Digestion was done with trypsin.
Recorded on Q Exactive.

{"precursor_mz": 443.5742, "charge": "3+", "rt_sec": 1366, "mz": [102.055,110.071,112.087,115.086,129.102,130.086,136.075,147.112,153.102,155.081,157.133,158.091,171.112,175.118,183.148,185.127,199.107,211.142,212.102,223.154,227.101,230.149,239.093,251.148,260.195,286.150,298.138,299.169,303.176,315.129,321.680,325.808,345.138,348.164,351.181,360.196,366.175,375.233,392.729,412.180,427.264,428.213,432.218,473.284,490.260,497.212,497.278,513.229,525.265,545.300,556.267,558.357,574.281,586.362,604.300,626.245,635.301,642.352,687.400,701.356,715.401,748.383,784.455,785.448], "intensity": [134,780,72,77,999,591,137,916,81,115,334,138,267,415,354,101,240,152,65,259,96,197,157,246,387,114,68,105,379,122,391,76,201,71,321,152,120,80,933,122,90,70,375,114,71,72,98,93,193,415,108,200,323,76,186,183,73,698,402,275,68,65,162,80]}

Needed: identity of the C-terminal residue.
R, arginine.

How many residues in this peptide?
A total of 12 residues.

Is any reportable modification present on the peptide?
No, nothing to report.

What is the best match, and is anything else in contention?
  TKTGADIPIEQR - confident, 99%

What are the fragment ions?
175.118 (y1), 303.176 (y2), 432.218 (y3), 545.300 (y4), 642.352 (y5), 321.680 (y5²⁺), 230.149 (b2), 574.281 (b6), 158.091 (y1-NH3), 286.150 (y2-NH3), 556.267 (b6-H2O), 345.138 (int. TGAD), 102.055 (immonium E), 112.087 (immonium R-NH3)
Probably mixed in: TPEANIIK/2 at m/z 443.25, with 147.112 (y1), 199.107 (b2), 260.195 (y2), 513.229 (b5), 558.357 (y5), 687.400 (y6), 784.455 (y7)